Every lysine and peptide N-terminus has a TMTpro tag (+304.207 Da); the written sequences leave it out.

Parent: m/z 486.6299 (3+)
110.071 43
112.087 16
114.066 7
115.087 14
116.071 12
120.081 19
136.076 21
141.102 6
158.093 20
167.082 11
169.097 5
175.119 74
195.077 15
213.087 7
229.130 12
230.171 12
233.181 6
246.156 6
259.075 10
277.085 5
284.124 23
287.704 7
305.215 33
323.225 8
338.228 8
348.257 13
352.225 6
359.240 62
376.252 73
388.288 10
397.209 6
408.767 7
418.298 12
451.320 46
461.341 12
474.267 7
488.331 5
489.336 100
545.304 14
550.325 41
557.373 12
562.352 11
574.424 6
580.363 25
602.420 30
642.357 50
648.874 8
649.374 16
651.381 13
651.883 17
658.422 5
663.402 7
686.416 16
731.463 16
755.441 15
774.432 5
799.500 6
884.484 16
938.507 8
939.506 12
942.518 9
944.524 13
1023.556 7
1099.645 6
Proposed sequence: LRELPADLAR [99%]
Modified residues: only the fixed ones; Elemental formula: C58[13C]7H113N17[15N]2O18; Precursor mass error: -0.5 ppm; Matched intensity: 41%; Cleavages seen: 9 of 9; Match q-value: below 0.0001; Order not shown by the fragments: none
What each peak is:
175.119 y1
246.156 y2
359.240 y3
474.267 y4
545.304 y5
642.357 y6
755.441 y7
884.484 y8
418.298 b1
287.704 b2++
352.225 b3++
408.767 b4++
1099.645 b7
550.325 b7++
158.093 y1-NH3
229.130 y2-NH3
1023.556 y9-NH3
557.373 b2-NH3
686.416 b3-NH3
799.500 b4-NH3
284.124 internal PAD
397.209 internal LPAD
112.087 immonium R-NH3
305.215 whole tag

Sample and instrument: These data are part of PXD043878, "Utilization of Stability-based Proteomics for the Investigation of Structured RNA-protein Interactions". organism=Homo sapiens. Recorded for this sample: strain: LNCaP; material: nuclear lysate. Digest: trypsin. Instrument: Orbitrap Exploris 480; fragmentation: HCD.